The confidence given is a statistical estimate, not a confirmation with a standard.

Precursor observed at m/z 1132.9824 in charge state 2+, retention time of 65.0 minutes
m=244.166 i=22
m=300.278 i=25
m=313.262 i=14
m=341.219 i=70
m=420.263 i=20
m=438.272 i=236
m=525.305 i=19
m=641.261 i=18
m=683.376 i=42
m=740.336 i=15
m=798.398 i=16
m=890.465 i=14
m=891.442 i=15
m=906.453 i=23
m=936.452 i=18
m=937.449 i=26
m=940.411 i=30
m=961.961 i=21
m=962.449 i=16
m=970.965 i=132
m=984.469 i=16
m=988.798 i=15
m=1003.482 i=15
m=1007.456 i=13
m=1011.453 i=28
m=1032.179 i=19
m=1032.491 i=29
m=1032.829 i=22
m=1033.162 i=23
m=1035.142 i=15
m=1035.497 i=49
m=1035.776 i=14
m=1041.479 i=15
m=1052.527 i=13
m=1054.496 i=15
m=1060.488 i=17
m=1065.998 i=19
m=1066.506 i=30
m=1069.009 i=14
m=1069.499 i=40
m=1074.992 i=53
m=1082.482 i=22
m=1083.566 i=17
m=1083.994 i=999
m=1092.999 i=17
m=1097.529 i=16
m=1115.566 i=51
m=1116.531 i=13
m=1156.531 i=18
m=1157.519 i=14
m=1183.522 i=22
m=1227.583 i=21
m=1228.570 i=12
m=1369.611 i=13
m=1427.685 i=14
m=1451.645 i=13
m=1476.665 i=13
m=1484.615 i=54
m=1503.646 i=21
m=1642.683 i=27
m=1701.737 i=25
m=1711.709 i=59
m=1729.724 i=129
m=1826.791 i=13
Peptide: (ac)-S(ph)DEREVAEAATGEDASSPPPK, probability 99%
Modified residues: acetylation on the N-terminus and phosphorylation on S1
Chemical formula: C89H142N25O42P
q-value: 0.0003
From protein: Synaptic vesicle membrane protein VAT-1 homolog (VAT1, Q99536)
Position in protein: 2-22
Species: Homo sapiens
Measured neutral mass: 2263.950 Da
Residues the ladder does not order: S1-D2, R4-V6, A7-E8, A10-T11, G12-E13, A15-S16, P20-K21
Fragment annotation: 244.166 = y2; 341.219 = y3; 420.263 = y4-18; 438.272 = y4; 525.305 = y5; 641.261 = b11(2+); 683.376 = y7; 740.336 = b6-98; 798.398 = y8; 906.453 = y18(2+); 940.411 = b8-98; 961.961 = y19-18(2+); 962.449 = y19-17(2+); 970.965 = y19(2+); 984.469 = y10; 1011.453 = b9-98; 1082.482 = b10-98; 1083.994 = parent-98(2+); 1156.531 = y12; 1183.522 = b11-98; 1227.583 = y13; 1369.611 = b13-98; 1427.685 = y15; 1484.615 = b14-98; 1642.683 = b16-98; 1729.724 = b17-98; 1826.791 = b18-98

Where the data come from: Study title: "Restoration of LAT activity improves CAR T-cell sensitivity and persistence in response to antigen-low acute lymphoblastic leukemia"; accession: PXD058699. The analysed material came from Homo sapiens. Conditions of this sample: strain: Jurkat (CD22BBz CAR clone) co-incubated with NALM6; material: cells; time: 15 min co-incubation; extract: phosphopeptides (TiO2 and Fe-NTA enrichment); fraction: high pH fraction 5. Digestion of the proteins employed trypsin. Run on Q Exactive HF-X, fragmented with HCD.